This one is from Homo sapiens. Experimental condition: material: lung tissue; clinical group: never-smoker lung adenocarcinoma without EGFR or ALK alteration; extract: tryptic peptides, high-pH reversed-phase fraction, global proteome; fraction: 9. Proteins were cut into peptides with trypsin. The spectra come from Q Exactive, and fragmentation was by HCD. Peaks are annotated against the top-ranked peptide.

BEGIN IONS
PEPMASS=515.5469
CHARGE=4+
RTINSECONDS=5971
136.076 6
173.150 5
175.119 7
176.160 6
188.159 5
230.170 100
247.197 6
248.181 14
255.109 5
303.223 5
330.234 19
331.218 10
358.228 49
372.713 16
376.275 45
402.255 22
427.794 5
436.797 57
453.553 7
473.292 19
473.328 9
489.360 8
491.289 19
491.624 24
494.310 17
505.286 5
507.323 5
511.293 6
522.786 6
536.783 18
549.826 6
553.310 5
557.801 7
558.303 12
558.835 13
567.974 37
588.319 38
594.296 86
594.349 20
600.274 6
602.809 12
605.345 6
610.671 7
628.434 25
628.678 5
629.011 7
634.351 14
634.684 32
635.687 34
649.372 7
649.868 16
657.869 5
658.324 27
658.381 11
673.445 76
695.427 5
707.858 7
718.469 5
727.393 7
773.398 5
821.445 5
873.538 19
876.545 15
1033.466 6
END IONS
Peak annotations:
230.170 whole tag
303.223 a1
331.218 b1
372.713 b5++
376.275 y1
402.255 b2
436.797 y5++
473.292 b3
491.289 y10+++
491.624 y10+++ isotope
494.310 y6++
511.293 p-NH3++++
536.783 b8++
549.826 y7-H2O++
553.310 y12+++
558.835 y7++
588.319 b4
594.296 b9++
594.349 y8++
628.434 y3-NH3
649.372 y9-H2O++
649.868 y9-NH3++
658.324 b10++
658.381 y9++
707.858 b11++
727.393 b5-NH3
Putative peptide: [+229.1629]-TAADRQAEDQVLRK[+229.1629] (very strong, 99%)
Modified residues: a TMT 6/10/11-plex tag on the N-terminus and a TMT 6/10/11-plex tag on K14; Calculated mass: 2058.1587 Da; Mass error: -0.1 ppm; Share of listed intensity explained: 56%; Bond coverage: 12 of 13; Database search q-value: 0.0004; Neutral mass: 2058.158 Da; Residues the ladder does not order: L12-R13